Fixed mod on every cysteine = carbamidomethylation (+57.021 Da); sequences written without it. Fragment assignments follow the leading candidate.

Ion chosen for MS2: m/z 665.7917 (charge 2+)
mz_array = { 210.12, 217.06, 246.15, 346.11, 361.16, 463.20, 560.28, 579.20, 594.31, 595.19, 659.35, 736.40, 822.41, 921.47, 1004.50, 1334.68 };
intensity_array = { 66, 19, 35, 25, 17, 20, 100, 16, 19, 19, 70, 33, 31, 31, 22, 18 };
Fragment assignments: b3-CH4SO 346.11, y6 594.31, b6 595.19, y8 736.40, y11 921.47
Ranked matches:
1) M[+15.9949]DM[+15.9949]GGAAATFGAAK [possible]

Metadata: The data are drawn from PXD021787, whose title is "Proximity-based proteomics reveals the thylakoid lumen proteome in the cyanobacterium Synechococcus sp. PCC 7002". The study's record names Synechococcus sp. and Picosynechococcus sp. PCC 7002. Sample conditions: strain: PCC 7002; material: cells; medium: A+ medium, 37 °C, continuous light; treatment: biotin-phenol 2.5 mM 30 min then H2O2 10 mM 1 min (APEX2 labelling); extract: streptavidin enrichment of biotinylated proteins, on-bead trypsin digest. Digestion of the proteins employed trypsin. Mass spectrometer: Q Exactive HF-X. The peak lists were processed by MaxQuant, which moves fragments of known charge to their 1+ m/z.